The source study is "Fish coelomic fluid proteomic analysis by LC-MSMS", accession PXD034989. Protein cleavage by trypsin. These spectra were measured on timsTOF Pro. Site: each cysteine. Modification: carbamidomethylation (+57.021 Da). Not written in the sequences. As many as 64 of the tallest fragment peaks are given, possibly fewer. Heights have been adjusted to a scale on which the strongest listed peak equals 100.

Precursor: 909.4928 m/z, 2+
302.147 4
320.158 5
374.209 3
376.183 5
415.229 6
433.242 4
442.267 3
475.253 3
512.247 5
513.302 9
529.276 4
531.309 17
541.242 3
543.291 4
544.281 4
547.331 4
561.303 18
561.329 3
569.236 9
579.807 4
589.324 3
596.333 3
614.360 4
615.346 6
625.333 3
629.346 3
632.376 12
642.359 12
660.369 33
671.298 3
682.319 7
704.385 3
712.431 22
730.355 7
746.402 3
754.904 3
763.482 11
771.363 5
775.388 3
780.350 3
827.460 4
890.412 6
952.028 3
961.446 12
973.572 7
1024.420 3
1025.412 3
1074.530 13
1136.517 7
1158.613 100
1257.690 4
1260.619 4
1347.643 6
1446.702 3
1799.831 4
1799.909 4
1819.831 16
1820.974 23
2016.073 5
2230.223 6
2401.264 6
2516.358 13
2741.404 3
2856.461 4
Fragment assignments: 1158.613 [y10+]; 660.369 [b6+]; 712.431 [y6+]; 561.303 [b5+]; 632.376 [a6+]; 642.359 [b6-H2O+]; 415.229 [b4-H2O+]; 320.158 [b3+]; 827.460 [y7+]; 302.147 [b3-H2O+]; 544.281 [b5-NH3+]; 1257.690 [y11+]; 433.242 [b4+]; 579.807 [y10++]; 543.291 [b5-H2O+]; 442.267 [TLQV internal]; 629.346 [y11++]
Proposed peptides:
- AFTLQVPFSDPQVQIK | fairly confident
Elemental formula: C85H132N20O24; Matched intensity: 46%; Bonds covered: 6 of 15; Measured neutral mass: 1816.971 Da